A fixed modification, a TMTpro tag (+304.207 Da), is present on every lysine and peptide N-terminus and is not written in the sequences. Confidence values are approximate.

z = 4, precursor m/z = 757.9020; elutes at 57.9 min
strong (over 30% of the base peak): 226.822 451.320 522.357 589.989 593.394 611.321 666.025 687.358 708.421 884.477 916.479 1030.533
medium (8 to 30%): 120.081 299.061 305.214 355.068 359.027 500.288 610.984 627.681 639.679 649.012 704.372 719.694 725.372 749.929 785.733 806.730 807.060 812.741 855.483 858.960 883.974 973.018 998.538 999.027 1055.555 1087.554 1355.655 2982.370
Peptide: KYRPETDM[+15.9949]ADLDNFDAAK
Reliability: secure
Elemental formula: C114[13C]21H213N27[15N]6O42S | Theoretical neutral mass: 3027.5793 Da | Share of listed intensity explained: 63% | Backbone bonds with an ion: 10 of 17 | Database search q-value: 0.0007 | Residues whose order the peaks leave open: K1-D7, M8-A9
Peak annotations: 120.081 [immonium F]; 305.214 [whole tag]; 451.320 [y1]; 500.288 [b7³⁺]; 522.357 [y2]; 593.394 [y3]; 611.321 [b10³⁺]; 649.012 [b11³⁺]; 687.358 [b12³⁺]; 708.421 [y4]; 725.372 [b13³⁺]; 749.929 [b7²⁺]; 812.741 [b15³⁺]; 855.483 [y5]; 858.960 [b9²⁺]; 916.479 [b10²⁺]; 973.018 [b11²⁺]; 1030.533 [b12²⁺]; 1087.554 [b13²⁺]

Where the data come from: Enzyme used for proteolysis: trypsin. Mass spectrometer: Orbitrap Fusion Lumos.